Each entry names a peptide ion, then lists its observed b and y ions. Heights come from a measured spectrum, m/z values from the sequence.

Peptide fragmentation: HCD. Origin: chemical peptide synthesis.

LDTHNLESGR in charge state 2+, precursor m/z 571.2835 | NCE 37
	x 675.342, abundance 999, ann y6
	x 406.704, abundance 430, ann y7(2+)
	x 561.299, abundance 370, ann y5
	x 448.215, abundance 250, ann y4
	x 319.172, abundance 240, ann y3
	x 457.228, abundance 200, ann y8(2+)
	x 812.401, abundance 200, ann y7
	x 229.118, abundance 130, ann b2
	x 514.741, abundance 120, ann y9(2+)
	x 913.449, abundance 120, ann y8
	x 175.119, abundance 90, ann y1
	x 581.268, abundance 60, ann b5
	x 1028.476, abundance 60, ann y9
	x 467.225, abundance 40, ann b4
	x 232.140, abundance 30, ann y2
	x 694.352, abundance 20, ann b6
	x 823.394, abundance 20, ann b7
	x 330.166, abundance 10, ann b3

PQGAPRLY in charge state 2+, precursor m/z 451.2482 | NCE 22
	x 676.378, abundance 999, ann y6
	x 226.119, abundance 400, ann b2
	x 804.436, abundance 280, ann y7
	x 548.319, abundance 190, ann y4
	x 402.722, abundance 110, ann y7(2+)
	x 182.081, abundance 100, ann y1
	x 354.177, abundance 100, ann b4
	x 283.140, abundance 50, ann b3
	x 619.356, abundance 40, ann y5
	x 360.711, abundance 30, ann b7(2+)

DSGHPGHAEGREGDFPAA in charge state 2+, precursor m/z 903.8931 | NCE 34
	x 397.147, abundance 999, ann b4
	x 1410.640, abundance 749, ann y14
	x 258.145, abundance 529, ann y3
	x 701.790, abundance 490, ann b14(2+)
	x 705.823, abundance 310, ann y14(2+)
	x 1119.506, abundance 300, ann y11
	x 919.427, abundance 250, ann y9
	x 1256.565, abundance 170, ann y12
	x 1313.587, abundance 150, ann y13
	x 405.213, abundance 140, ann y4
	x 1048.469, abundance 140, ann y10
	x 577.262, abundance 130, ann y6
	x 688.280, abundance 130, ann b7
	x 775.324, abundance 130, ann b15(2+)
	x 644.277, abundance 120, ann b13(2+)
	x 628.786, abundance 100, ann y12(2+)
	x 657.297, abundance 100, ann y13(2+)
	x 846.380, abundance 100, ann y17(2+)
	x 774.353, abundance 90, ann y15(2+)
	x 1402.573, abundance 80, ann b14
	x 551.221, abundance 70, ann b6
	x 759.317, abundance 70, ann b8
	x 888.359, abundance 70, ann b9
	x 823.851, abundance 60, ann b16(2+)
	x 161.092, abundance 40, ann y2
	x 859.369, abundance 40, ann b17(2+)

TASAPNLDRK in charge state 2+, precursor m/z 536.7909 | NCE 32
	x 742.421, abundance 999, ann y6
	x 900.490, abundance 519, ann y8
	x 371.714, abundance 490, ann y6(2+)
	x 173.092, abundance 320, ann b2
	x 450.749, abundance 180, ann y8(2+)
	x 813.458, abundance 160, ann y7
	x 260.124, abundance 150, ann b3
	x 303.214, abundance 130, ann y2
	x 407.233, abundance 120, ann y7(2+)
	x 486.267, abundance 80, ann y9(2+)
	x 645.368, abundance 70, ann y5
	x 531.325, abundance 40, ann y4
	x 331.161, abundance 30, ann b4
	x 418.241, abundance 30, ann y3
	x 147.113, abundance 20, ann y1
	x 971.527, abundance 20, ann y9

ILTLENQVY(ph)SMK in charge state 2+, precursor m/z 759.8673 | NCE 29
	x 1292.559, abundance 999, ann y10
	x 949.385, abundance 669, ann y7
	x 227.175, abundance 509, ann b2
	x 1078.427, abundance 500, ann y8
	x 1191.512, abundance 470, ann y9
	x 608.215, abundance 390, ann y4
	x 328.223, abundance 340, ann b3
	x 707.283, abundance 260, ann y5
	x 646.783, abundance 230, ann y10(2+)
	x 147.113, abundance 170, ann y1
	x 365.185, abundance 150, ann y3
	x 703.325, abundance 80, ann y11(2+)
	x 596.259, abundance 70, ann y9(2+)
	x 1405.643, abundance 70, ann y11
	x 835.342, abundance 60, ann y6
	x 278.153, abundance 30, ann y2
	x 441.307, abundance 30, ann b4
	x 539.717, abundance 30, ann y8(2+)
	x 570.350, abundance 30, ann b5
	x 475.196, abundance 20, ann y7(2+)

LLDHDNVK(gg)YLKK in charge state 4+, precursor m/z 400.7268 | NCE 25
	x 496.272, abundance 999, ann y11(3+)
	x 458.577, abundance 619, ann y10(3+)
	x 629.849, abundance 240, ann y9(2+)
	x 420.235, abundance 180, ann y9(3+)
	x 551.355, abundance 160, ann y4
	x 687.362, abundance 160, ann y10(2+)
	x 147.113, abundance 120, ann y1
	x 561.319, abundance 90, ann y8(2+)
	x 275.208, abundance 70, ann y2
	x 397.250, abundance 70, ann y5(2+)
	x 793.493, abundance 60, ann y5
	x 388.292, abundance 40, ann y3
	x 503.806, abundance 40, ann y7(2+)
	x 227.175, abundance 30, ann b2
	x 1212.601, abundance 30, ann b9

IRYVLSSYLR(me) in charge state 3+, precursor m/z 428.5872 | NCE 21
	x 532.324, abundance 999, ann b4
	x 639.346, abundance 949, ann y5
	x 552.314, abundance 549, ann y4
	x 645.408, abundance 440, ann b5
	x 465.282, abundance 410, ann y3
	x 302.219, abundance 250, ann y2
	x 320.177, abundance 140, ann y5(2+)
	x 366.724, abundance 120, ann b6(2+)
	x 732.440, abundance 110, ann b6
	x 276.661, abundance 100, ann y4(2+)
	x 266.666, abundance 90, ann b4(2+)
	x 323.208, abundance 80, ann b5(2+)
	x 433.256, abundance 70, ann b3
	x 752.430, abundance 70, ann y6
	x 233.145, abundance 60, ann y3(2+)
	x 819.472, abundance 60, ann b7
	x 189.135, abundance 50, ann y1
	x 376.719, abundance 20, ann y6(2+)
	x 270.192, abundance 10, ann b2
	x 410.240, abundance 10, ann b7(2+)
	x 585.835, abundance 10, ann y9(2+)

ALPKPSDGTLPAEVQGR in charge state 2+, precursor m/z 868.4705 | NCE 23
	x 776.410, abundance 999, ann y15(2+)
	x 1326.665, abundance 529, ann y13
	x 663.836, abundance 176, ann y13(2+)
	x 756.400, abundance 118, ann y7
	x 1027.553, abundance 118, ann y10
	x 709.388, abundance 59, ann b7

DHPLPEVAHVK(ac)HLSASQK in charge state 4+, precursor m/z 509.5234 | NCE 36
	x 253.093, abundance 999, ann b2
	x 786.928, abundance 310, ann y14(2+)
	x 520.273, abundance 270, ann y5
	x 147.113, abundance 180, ann y1
	x 633.357, abundance 160, ann y6
	x 463.230, abundance 130, ann b4
	x 940.521, abundance 130, ann y8
	x 524.955, abundance 120, ann y14(3+)
	x 588.828, abundance 120, ann y10(2+)
	x 362.203, abundance 90, ann y3
	x 624.346, abundance 90, ann y11(2+)
	x 673.881, abundance 80, ann y12(2+)
	x 470.764, abundance 70, ann y8(2+)
	x 689.325, abundance 70, ann b6
	x 770.416, abundance 70, ann y7
	x 350.146, abundance 60, ann b3
	x 433.241, abundance 60, ann y4
	x 1039.589, abundance 60, ann y9
	x 275.171, abundance 50, ann y2
	x 843.470, abundance 50, ann y15(2+)
	x 738.402, abundance 40, ann y13(2+)
	x 385.711, abundance 20, ann y7(2+)
	x 498.749, abundance 20, ann b9(2+)
	x 859.431, abundance 20, ann b8
	x 1176.648, abundance 20, ann y10

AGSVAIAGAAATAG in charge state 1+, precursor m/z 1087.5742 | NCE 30
	x 386.203, abundance 999, ann b5
	x 698.383, abundance 839, ann b9
	x 769.420, abundance 619, ann b10
	x 499.287, abundance 529, ann b6
	x 570.325, abundance 430, ann b7
	x 627.346, abundance 420, ann b8
	x 315.166, abundance 390, ann b4
	x 840.457, abundance 210, ann b11
	x 589.294, abundance 150, ann y8
	x 216.098, abundance 70, ann b3

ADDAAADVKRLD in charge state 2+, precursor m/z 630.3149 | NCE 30
	x 816.457, abundance 999, ann y7
	x 302.098, abundance 881, ann b3
	x 537.283, abundance 823, ann y10(2+)
	x 745.420, abundance 646, ann y6
	x 479.769, abundance 588, ann y9(2+)
	x 887.495, abundance 588, ann y8
	x 373.135, abundance 529, ann b4
	x 187.071, abundance 235, ann b2
	x 403.230, abundance 235, ann y3
	x 408.732, abundance 235, ann y7(2+)
	x 444.173, abundance 235, ann b5
	x 444.251, abundance 235, ann y8(2+)
	x 563.796, abundance 235, ann b11(2+)
	x 594.796, abundance 235, ann y11(2+)
	x 531.325, abundance 176, ann y4
	x 507.254, abundance 118, ann b10(2+)
	x 958.532, abundance 118, ann y9
	x 1073.559, abundance 59, ann y10